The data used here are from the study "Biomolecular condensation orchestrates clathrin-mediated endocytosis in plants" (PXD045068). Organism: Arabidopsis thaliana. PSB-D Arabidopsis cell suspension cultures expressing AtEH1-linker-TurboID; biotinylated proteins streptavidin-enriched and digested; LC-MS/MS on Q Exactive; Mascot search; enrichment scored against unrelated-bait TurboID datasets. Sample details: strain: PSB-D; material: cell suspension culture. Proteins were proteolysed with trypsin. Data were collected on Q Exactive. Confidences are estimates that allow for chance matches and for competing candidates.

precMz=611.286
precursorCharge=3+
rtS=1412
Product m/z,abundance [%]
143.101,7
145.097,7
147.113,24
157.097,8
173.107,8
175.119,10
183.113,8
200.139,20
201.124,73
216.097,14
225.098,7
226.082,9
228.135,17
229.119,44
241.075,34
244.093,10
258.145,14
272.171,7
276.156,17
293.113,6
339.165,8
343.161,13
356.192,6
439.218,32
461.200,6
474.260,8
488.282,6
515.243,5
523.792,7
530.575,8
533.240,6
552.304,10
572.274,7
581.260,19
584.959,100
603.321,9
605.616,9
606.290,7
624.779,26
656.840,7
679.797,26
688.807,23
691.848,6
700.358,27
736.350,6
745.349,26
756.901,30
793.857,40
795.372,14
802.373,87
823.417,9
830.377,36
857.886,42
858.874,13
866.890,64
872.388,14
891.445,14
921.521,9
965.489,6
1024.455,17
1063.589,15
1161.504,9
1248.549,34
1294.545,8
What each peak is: y1 (147.113) | int(NL-CO) (200.139) | a2 (201.124) | int(QS) (216.097) | int(SH) (225.098) | int(EN-H2O) (226.082) | int(NL) (228.135) | b2 (229.119) | int(EN) (244.093) | y2-H2O (258.145) | y2 (276.156) | int(YE) (293.113) | b3 (343.161) | int(NLQ) (356.192) | y3 (439.218) | y4 (552.304) | y9²⁺ (581.260) | prec-NH3³⁺ (605.616) | y10²⁺ (624.779) | y11-H2O²⁺ (679.797) | y11²⁺ (688.807) | y12-H2O²⁺ (736.350) | y12²⁺ (745.349) | y13-NH3²⁺ (793.857) | y13²⁺ (802.373) | y14-H2O²⁺ (857.886) | y14²⁺ (866.890) | y8 (1024.455) | y9 (1161.504) | y10 (1248.549)
Proposed sequence: VENLQSHDNNEIYEK
Confidence: very strong, 99%
Modified residues: none; Calculated mass: 1830.8384 Da; Matched intensity: 61%; Bonds covered: 11 of 14; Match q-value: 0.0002; Observed mass: 1830.836 Da